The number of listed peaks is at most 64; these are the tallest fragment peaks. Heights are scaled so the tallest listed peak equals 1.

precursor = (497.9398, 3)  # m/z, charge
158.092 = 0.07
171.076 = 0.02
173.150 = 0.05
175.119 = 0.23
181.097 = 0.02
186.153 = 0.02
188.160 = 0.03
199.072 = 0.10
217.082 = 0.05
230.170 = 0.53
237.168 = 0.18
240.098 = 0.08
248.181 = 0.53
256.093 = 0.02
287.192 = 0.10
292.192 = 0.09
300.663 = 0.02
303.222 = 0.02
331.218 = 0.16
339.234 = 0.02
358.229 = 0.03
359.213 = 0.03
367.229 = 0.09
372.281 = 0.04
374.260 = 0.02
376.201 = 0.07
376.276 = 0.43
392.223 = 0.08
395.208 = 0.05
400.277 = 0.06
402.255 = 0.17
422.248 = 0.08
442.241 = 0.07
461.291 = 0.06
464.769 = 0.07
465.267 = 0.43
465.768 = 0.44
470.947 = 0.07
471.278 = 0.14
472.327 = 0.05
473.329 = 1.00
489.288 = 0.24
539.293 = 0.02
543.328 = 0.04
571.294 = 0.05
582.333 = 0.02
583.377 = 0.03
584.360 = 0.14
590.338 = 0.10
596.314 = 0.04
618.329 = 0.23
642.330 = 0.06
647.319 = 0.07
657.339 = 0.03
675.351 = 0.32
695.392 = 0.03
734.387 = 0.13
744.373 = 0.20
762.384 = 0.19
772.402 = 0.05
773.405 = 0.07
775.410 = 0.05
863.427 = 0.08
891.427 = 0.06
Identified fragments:
- 376.276: y1 +K(tmt)
- 473.329: y2 +P
- 237.168: y2 2+
- 331.218: b1 +(tmt)-T
- 402.255: b2 +A
- 489.288: b3 +S
- 618.329: b4 +E
- 675.351: b5 +G
- 762.384: b6 +S
- 891.427: b7 +E
- 583.377: y3-H2O
- 584.360: y3-NH3
- 471.278: b3-H2O
- 657.339: b5-H2O
- 744.373: b6-H2O
- 303.222: a1
- 374.260: a2
- 461.291: a3
- 590.338: a4
- 734.387: a6
- 863.427: a7
- 199.072: SE-H2O internal
- 217.082: SE internal
- 230.170: whole tag
Putative peptide: (tmt)-TASEGSEQPK(tmt)
Probability correct: 99%
Modified residues: a TMT 6/10/11-plex tag on the N-terminus and a TMT 6/10/11-plex tag on K10; Chemical formula: C57[13C]8H108N14[15N]2O23; Monoisotopic mass: 1490.7982 Da; Mass error: -0.4 ppm; Intensity explained: 57%; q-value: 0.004; Measured neutral mass: 1490.798 Da; Stretches of unproven order: none

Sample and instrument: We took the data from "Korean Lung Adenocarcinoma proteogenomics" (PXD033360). Taxonomy: Homo sapiens. Experimental condition: material: lung tissue; clinical group: never-smoker lung adenocarcinoma without EGFR or ALK alteration; extract: tryptic peptides, high-pH reversed-phase fraction, global proteome; fraction: 20. Digestion: trypsin. Mass spectrometer: Q Exactive. Fragmentation method: HCD.